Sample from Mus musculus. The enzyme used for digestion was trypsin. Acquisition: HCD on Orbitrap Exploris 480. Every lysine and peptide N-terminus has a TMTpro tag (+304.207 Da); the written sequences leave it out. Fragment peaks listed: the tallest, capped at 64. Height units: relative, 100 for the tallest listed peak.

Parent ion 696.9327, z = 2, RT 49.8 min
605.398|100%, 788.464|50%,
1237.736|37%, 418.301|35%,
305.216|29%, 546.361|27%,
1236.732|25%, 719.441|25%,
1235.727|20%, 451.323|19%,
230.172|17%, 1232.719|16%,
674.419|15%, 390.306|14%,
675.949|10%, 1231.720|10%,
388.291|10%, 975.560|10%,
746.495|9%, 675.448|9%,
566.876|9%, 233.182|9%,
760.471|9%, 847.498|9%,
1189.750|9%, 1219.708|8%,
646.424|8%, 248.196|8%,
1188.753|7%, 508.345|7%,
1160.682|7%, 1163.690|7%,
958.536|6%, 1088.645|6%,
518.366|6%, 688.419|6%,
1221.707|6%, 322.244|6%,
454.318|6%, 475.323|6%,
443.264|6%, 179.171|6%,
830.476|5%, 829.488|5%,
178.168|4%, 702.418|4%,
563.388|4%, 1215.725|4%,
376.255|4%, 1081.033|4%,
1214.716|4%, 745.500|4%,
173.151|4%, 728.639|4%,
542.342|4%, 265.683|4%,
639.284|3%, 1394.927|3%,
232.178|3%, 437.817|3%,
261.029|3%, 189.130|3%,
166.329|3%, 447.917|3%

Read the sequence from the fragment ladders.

Neutral precursor mass: 1391.851 Da, from m/z 696.9327 at charge 2+.

Start at 19.018 (water plus a proton) and follow the y series from the C-terminus:
y1 451.323: +432.305 = K(+304.21)
y2 508.345: +57.022 = G
y3 605.398: +97.053 = P
y4 719.441: +114.043 = N
y5 847.498: +128.057 = Q
y6 975.560: +128.062 = Q
What is left from the last y ion to MH+: 417.30 = L/I with the terminal +304.21

The b-ion series, read from the N-terminus, with a start of 1.007 (one proton):
b1 418.301: +417.294 = L/I with the terminal +304.21
b2 546.361: +128.060 = Q
b3 674.419: +128.058 = Q
b4 788.464: +114.045 = N
Taking water and the last b ion from MH+ leaves 586.38 = unidentified residues

Result: LQQNPGK, 1391.838 Da (calculated). The steps do not tell L from I, so the letters chosen there are not shown by the ladders.

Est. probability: 0.99
Assignments: 605.398 [y3], 788.464 [b4], 418.301 [b1], 305.216 [cleaved tag], 546.361 [b2], 719.441 [y4], 451.323 [y1], 674.419 [b3], 390.306 [a1], 975.560 [y6], 760.471 [a4], 847.498 [y5], 646.424 [a3], 508.345 [y2], 958.536 [y6-NH3], 518.366 [a2], 688.419 [prec-NH3(2+)], 830.476 [y5-NH3], 702.418 [y4-NH3]